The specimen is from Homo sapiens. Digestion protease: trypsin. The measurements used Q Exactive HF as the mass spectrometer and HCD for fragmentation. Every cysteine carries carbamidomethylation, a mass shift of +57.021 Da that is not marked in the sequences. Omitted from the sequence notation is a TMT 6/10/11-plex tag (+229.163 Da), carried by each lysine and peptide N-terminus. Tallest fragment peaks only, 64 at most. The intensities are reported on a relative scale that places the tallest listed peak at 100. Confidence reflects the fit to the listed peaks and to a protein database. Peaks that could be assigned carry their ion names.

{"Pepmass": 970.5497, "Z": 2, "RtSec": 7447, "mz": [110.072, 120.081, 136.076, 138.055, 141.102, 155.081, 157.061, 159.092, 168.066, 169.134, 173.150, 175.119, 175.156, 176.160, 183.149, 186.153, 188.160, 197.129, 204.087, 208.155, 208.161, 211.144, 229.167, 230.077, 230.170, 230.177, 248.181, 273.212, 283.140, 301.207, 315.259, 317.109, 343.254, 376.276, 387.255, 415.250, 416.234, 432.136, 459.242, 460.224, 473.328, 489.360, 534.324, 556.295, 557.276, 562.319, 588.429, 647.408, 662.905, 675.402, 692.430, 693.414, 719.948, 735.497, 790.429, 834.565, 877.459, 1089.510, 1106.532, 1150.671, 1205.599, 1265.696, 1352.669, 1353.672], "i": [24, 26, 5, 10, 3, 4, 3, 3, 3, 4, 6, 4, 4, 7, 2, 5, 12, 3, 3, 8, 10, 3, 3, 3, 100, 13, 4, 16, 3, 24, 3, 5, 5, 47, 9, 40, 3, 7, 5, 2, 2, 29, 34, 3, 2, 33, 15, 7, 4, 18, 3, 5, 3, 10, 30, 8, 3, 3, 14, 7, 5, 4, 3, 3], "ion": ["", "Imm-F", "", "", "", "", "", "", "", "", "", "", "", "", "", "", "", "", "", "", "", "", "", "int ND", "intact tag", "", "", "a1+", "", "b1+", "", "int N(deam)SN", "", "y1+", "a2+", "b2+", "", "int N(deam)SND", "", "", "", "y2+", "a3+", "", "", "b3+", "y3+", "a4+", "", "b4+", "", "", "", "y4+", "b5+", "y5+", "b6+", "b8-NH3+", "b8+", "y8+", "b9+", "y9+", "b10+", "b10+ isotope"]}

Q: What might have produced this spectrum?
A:
- ANFLN(deam)SNDVFVLK, 0.99

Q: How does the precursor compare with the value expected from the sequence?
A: Referenced to the computed m/z of 970.5483, the error is +1.4 ppm.